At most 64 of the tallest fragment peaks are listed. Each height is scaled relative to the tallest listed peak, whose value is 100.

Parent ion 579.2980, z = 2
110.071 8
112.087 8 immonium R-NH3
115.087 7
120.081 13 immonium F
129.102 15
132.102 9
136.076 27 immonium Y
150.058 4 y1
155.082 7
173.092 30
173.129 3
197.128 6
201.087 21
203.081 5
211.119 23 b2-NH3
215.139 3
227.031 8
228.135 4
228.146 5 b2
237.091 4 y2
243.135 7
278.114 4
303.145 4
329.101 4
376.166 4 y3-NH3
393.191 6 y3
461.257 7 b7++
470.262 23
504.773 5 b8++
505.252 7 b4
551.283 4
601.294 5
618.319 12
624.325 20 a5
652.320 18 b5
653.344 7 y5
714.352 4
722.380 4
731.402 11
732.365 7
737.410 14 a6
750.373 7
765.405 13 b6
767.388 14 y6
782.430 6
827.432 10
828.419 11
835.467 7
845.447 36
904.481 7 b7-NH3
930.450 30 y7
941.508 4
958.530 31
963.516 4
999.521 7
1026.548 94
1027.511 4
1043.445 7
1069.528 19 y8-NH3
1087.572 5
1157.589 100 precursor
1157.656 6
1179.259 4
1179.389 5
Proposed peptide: ARYNFIRSM [almost certain]
Modifications: none
Formula: C51H80N16O13S
Bonds covered: 7 of 8
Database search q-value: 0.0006

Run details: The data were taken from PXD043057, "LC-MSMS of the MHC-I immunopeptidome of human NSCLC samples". The sample originates from Homo sapiens. Sample details: material: lung tumor tissue; clinical group: non-small cell lung carcinoma; extract: MHC class I immunoprecipitation (W6/32), eluted peptides. These are peptides measured without any protease digest. Measured on orbitrap.